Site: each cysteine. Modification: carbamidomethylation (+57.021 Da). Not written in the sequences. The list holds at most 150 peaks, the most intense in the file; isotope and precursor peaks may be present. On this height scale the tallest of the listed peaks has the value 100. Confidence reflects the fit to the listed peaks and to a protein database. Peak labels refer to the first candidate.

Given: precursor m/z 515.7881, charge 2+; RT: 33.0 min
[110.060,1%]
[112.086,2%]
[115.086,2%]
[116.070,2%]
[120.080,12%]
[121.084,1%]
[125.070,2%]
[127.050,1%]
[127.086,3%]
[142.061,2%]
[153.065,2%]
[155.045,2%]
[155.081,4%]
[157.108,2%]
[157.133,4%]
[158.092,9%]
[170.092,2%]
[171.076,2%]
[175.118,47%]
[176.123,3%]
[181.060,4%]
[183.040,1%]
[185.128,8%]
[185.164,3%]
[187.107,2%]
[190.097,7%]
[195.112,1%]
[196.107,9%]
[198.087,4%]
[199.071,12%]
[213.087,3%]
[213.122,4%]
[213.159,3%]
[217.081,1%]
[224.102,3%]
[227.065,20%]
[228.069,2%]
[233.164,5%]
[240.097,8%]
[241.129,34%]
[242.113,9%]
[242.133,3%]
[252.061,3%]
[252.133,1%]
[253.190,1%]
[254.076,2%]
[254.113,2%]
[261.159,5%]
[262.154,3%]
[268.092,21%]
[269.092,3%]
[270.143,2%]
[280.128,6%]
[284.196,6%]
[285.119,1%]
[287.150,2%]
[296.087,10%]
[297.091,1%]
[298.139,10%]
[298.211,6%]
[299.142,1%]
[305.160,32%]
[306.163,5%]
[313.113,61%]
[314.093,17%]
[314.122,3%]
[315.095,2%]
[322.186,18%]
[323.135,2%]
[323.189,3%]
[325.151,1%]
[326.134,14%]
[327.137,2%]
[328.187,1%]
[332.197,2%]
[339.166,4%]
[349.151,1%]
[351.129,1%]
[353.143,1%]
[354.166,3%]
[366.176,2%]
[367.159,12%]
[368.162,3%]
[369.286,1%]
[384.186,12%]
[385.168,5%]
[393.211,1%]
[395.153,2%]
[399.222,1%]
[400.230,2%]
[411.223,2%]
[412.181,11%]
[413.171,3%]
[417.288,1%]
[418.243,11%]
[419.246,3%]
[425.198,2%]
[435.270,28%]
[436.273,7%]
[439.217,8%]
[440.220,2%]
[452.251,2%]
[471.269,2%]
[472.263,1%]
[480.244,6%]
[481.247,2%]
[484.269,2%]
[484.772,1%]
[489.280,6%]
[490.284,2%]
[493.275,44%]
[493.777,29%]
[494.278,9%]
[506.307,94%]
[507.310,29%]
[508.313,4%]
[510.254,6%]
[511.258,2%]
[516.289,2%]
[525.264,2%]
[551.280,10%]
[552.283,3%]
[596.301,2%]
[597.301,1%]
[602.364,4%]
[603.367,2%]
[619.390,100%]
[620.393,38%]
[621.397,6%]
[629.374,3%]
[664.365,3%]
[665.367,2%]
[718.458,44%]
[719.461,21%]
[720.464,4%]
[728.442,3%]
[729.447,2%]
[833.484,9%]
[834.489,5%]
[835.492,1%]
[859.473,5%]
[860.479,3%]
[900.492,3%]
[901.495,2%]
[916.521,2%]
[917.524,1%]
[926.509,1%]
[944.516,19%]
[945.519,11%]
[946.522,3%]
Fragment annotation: 112.086 immonium R-NH3 | 120.080 immonium F | 121.084 immonium F M+1 | 157.108 y1-H2O | 157.133 internal LA-CO | 158.092 y1-NH3 | 170.092 a2 | 171.076 internal T(-h2o)D-CO | 175.118 y1 | 176.123 y1 M+1 | 181.060 b2-NH3 | 185.128 internal LA | 185.164 internal VL-CO | 198.087 b2 | 199.071 internal T(-h2o)D | 213.159 internal VL | 233.164 internal LF-CO | 261.159 internal LF | 280.128 internal T(-h2o)DV-H2O | 284.196 internal VLA | 285.119 a3 | 296.087 b3-NH3 | 297.091 b3-NH3 M+1 | 298.139 internal T(-h2o)DV | 298.211 internal LAL | 299.142 internal T(-h2o)DV M+1 | 305.160 y2-NH3 | 306.163 y2-NH3 M+1 | 313.113 b3 | 322.186 y2 | 323.189 y2 M+1 | 328.187 internal DVL | 332.197 internal ALF | 384.186 a4 | 395.153 b4-NH3 | 399.222 internal DVLA | 411.223 internal T(-h2o)DVL | 412.181 b4 | 418.243 y3-NH3 | 419.246 y3-NH3 M+1 | 435.270 y3 | 436.273 y3 M+1 | 489.280 y4-NH3 | 490.284 y4-NH3 M+1 | 506.307 y4 | 507.310 y4 M+1 | 508.313 y4 M+2 | 525.264 b5 | 596.301 b6 | 597.301 b6 M+1 | 602.364 y5-NH3 | 603.367 y5-NH3 M+1 | 619.390 y5 | 620.393 y5 M+1 | 621.397 y5 M+2 | 718.458 y6 | 719.461 y6 M+1 | 720.464 y6 M+2 | 833.484 y7 | 834.489 y7 M+1 | 835.492 y7 M+2 | 916.521 y8 | 917.524 y8 M+1
Ranking: {"NT(-h2o)DVLALFR": 0.85}
Error: +0.9 ppm; Backbone bonds with an ion: 8 of 8; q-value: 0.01; Protein's organism: Phaeodactylum tricornutum; Neutral mass: 1029.562 Da

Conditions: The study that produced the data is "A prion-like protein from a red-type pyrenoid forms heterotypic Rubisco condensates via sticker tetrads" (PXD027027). Organism: Phaeodactylum tricornutum CCAP 1055/1. Experimental condition: strain: CCAP 1055/1; material: cells, soluble lysate fraction; extract: anti-Rubisco co-immunoprecipitation; treatment: DSP crosslinking. Proteins were subjected to digestion with trypsin. MS2 spectra: HCD, acquired on Q Exactive.